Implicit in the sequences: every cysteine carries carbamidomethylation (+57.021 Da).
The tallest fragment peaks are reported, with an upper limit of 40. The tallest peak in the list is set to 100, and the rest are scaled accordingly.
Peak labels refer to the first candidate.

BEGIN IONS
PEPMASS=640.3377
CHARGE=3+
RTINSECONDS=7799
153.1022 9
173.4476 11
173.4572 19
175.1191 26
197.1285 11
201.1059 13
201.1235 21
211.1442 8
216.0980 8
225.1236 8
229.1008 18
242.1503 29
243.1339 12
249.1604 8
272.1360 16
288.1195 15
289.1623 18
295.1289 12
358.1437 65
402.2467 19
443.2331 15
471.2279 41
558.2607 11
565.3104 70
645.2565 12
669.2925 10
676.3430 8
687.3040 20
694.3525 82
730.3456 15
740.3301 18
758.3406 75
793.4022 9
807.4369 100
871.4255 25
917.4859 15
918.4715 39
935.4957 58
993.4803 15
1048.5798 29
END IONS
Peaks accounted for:
175.12 → y1 +R
289.16 → y2 +N
402.25 → y3 +L
565.31 → y4 +Y
694.35 → y5 +E
807.44 → y6 +L
935.50 → y7 +Q
1048.58 → y8 +L
229.10 → b2 +PM
358.14 → b3 +E
471.23 → b4 +I
558.26 → b5 +S
687.30 → b6 +E
758.34 → b7 +A
871.43 → b8 +I
272.14 → y2-NH3
676.34 → y5-H2O
917.49 → y7-H2O
918.47 → y7-NH3
669.29 → b6-H2O
740.33 → b7-H2O
201.11 → a2
443.23 → a4
730.35 → a7
201.12 → internal IS
225.12 → internal EI-H2O
242.15 → internal LQ
243.13 → internal EI
288.12 → internal SEA
Candidate: PMEISEAILQLEYLNR, probability 0.99
Mods: none
Molecular formula: C85H139N21O27S
Precursor mass error: +2.2 ppm
Intensity explained: 88%
Organism: Fusobacterium nucleatum
Order not shown by the fragments: P1-M2

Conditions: The origin of the sample is Fusobacterium nucleatum subsp. nucleatum ATCC 23726. Sample details: strain: ATCC 23726; material: cells; genome: NZ_CP028109.1. The sample was digested using trypsin. MS/MS on Orbitrap Fusion, fragmentation by HCD.